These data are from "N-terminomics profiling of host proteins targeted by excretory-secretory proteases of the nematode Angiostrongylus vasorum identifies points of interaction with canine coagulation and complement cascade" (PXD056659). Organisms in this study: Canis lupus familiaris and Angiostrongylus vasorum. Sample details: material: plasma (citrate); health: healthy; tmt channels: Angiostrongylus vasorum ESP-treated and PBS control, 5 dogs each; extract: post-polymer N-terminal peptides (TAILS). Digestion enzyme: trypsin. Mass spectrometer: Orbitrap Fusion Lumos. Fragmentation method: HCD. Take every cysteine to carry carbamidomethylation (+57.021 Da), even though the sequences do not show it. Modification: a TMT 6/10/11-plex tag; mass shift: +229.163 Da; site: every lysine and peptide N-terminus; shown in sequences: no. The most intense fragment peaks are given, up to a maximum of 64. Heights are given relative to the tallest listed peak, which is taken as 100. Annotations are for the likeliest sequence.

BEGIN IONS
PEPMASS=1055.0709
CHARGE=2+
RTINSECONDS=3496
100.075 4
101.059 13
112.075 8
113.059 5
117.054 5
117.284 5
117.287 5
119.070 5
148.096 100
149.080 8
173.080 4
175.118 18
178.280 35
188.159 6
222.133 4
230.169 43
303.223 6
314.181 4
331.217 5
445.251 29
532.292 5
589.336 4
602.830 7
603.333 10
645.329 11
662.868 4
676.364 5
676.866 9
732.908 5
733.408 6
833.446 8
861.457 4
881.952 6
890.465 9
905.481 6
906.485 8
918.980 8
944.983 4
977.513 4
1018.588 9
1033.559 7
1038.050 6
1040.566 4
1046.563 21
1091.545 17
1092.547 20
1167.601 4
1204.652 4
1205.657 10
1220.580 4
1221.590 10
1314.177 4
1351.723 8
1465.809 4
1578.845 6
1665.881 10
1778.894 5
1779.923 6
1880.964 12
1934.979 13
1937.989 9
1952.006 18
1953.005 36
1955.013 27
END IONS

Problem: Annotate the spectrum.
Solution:
230.17  cleaved tag
445.25  y5
1046.56  p-NH3 2+
1092.55  y11 isotope
175.12  y1
1091.55  y11
645.33  y7
1018.59  b5
1351.72  b8
733.41  b9 2+ isotope
905.48  y9
303.22  a1
676.36  b8 2+
331.22  b1
732.91  b9 2+
532.29  b3
861.46  b12 2+
1204.65  b7
1220.58  y12
314.18  y3-NH3

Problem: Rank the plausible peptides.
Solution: TNSKEGEFIAEGGGVR
Certainty: 99%
Lower-ranked matches: none in contention

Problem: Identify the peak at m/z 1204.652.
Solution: Ion b7 is the peak at m/z 1204.652: the first 7 residues (TNSKEGE), charge 1+.

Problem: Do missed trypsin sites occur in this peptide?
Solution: It contains 1, located after K4.